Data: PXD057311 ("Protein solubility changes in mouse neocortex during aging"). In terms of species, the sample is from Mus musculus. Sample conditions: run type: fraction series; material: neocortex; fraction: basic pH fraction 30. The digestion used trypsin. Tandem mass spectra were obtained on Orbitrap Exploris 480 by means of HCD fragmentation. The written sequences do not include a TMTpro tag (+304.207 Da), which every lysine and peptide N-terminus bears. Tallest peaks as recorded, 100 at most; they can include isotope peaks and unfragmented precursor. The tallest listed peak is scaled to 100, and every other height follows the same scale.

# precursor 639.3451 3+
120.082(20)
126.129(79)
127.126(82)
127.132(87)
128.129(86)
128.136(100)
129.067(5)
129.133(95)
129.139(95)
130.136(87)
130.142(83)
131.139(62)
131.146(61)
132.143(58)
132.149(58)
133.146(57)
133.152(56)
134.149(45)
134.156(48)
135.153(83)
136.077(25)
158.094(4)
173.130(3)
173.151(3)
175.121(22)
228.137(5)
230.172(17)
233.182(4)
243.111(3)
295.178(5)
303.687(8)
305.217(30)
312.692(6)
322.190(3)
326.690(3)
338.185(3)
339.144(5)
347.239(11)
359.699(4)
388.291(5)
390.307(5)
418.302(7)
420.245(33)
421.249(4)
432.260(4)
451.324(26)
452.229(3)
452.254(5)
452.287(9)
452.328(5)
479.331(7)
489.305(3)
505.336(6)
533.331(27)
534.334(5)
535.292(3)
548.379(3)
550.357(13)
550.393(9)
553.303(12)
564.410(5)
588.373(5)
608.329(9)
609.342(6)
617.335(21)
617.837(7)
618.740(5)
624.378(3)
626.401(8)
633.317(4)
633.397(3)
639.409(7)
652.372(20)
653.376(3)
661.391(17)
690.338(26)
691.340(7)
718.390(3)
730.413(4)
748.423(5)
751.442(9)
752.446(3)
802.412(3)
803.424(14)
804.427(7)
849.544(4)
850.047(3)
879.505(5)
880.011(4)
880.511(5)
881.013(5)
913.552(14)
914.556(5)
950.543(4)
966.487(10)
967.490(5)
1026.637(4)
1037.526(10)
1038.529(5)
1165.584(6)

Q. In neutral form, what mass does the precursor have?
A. It comes to 1915.013 Da, via (m/z − 1.00728) × 3.

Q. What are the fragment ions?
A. 175.121 -> y1 | 338.185 -> y2 | 633.317 -> y5 | 690.338 -> y6 | 803.424 -> y7 | 966.487 -> y8 | 1037.526 -> y9 | 1165.584 -> y10 | 452.254 -> b1 | 553.303 -> b2 | 652.372 -> b3 | 751.442 -> b4 | 879.505 -> b5 | 950.543 -> b6 | 158.094 -> y1-NH3 | 489.305 -> b2-CH4SO | 535.292 -> b2-H2O | 588.373 -> b3-CH4SO | 624.378 -> a3 | 228.137 -> int IGG | 136.077 -> Imm-Y | 305.217 -> whole tag | 126.129 -> tag reporter | 127.126 -> tag reporter | 127.132 -> tag reporter | 128.129 -> tag reporter | 128.136 -> tag reporter | 129.133 -> tag reporter | 129.139 -> tag reporter | 130.136 -> tag reporter | 130.142 -> tag reporter | 131.139 -> tag reporter | 131.146 -> tag reporter | 132.143 -> tag reporter | 132.149 -> tag reporter | 133.146 -> tag reporter | 133.152 -> tag reporter | 134.149 -> tag reporter | 134.156 -> tag reporter | 135.153 -> tag reporter | 653.376 -> b3 M+1 | 691.340 -> y6 M+1 | 752.446 -> b4 M+1 | 804.427 -> y7 M+1 | 880.511 -> b5 M+1 | 967.490 -> y8 M+1 | 1038.529 -> y9 M+1

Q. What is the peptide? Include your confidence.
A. M[Oxidation]TVVQAYIGGTHYR
Confidence in the match: almost certain

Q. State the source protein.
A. Plasma membrane calcium-transporting ATPase 4 (Atp2b4, Q6Q477), residues 476 to 489.

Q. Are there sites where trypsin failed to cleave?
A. The peptide contains none.